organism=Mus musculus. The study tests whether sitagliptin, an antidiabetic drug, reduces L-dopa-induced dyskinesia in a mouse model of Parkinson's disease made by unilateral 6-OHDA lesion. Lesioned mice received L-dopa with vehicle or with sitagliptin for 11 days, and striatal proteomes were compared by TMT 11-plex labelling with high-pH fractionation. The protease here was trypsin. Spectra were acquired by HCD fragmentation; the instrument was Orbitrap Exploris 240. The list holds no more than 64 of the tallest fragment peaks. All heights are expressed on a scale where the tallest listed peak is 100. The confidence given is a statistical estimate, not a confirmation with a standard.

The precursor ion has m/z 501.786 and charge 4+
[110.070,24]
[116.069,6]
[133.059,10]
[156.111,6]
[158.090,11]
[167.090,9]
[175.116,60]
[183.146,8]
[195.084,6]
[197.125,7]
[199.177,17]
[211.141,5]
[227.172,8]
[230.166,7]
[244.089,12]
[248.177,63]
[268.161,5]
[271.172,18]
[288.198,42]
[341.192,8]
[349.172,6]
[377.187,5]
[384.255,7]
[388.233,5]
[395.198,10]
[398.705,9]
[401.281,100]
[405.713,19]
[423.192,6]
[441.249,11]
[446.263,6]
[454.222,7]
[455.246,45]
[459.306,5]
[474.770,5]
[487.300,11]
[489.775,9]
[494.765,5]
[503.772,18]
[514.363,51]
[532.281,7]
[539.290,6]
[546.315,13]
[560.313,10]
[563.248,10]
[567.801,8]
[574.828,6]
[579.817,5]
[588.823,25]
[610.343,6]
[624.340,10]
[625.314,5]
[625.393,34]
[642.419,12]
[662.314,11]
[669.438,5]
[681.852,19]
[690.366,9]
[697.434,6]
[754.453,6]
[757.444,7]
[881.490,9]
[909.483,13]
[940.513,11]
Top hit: [TMT6plex]-LDGHGTVPLGADQILLR (99%)
Calculated mass: 2003.1367 Da | Species: Mus musculus | Measured neutral mass: 2003.115 Da | Residues the ladder does not order: L1-T6
Marked peaks: [(110.070, "imm H"), (158.090, "y1-NH3"), (167.090, "int(GH-CO)"), (175.116, "y1"), (183.146, "int(PL-CO)"), (195.084, "int(GH)"), (197.125, "int(VP)"), (199.177, "int(IL-CO)"), (211.141, "int(PL)"), (227.172, "int(IL)"), (230.166, "intact tag"), (244.089, "int(DQ)"), (268.161, "int(PLG)"), (271.172, "y2-NH3"), (288.198, "y2"), (384.255, "y3-NH3"), (395.198, "int(HGTV)"), (401.281, "y3"), (405.713, "b6 2+"), (454.222, "int(PLGAD)"), (455.246, "b7 2+"), (487.300, "a3"), (494.765, "b8-H2O 2+"), (503.772, "b8 2+"), (514.363, "y4"), (560.313, "b9 2+"), (579.817, "b10-H2O 2+"), (588.823, "b10 2+"), (624.340, "b11 2+"), (625.393, "y5-NH3"), (642.419, "y5"), (681.852, "b12 2+"), (757.444, "y6"), (881.490, "a7"), (909.483, "b7")]